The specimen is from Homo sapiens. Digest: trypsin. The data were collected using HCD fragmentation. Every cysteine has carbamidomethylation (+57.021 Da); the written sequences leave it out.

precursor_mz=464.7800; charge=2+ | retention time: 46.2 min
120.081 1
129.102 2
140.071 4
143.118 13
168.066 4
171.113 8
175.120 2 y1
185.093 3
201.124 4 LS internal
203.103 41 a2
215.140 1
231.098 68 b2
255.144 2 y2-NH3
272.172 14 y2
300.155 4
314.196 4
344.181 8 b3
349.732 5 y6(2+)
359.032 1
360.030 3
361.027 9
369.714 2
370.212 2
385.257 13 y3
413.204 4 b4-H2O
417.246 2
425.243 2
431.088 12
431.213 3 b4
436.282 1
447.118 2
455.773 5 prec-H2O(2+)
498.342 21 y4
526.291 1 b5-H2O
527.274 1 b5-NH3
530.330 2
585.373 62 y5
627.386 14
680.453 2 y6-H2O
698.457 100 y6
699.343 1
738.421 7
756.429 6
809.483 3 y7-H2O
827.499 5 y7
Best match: TQ[Deamidated]LSLLPR
Reliability: 0.90
Elemental formula: C41H73N11O13; Monoisotopic mass: 927.5389 Da; Cleavages seen: 7 of 7; Species: Homo sapiens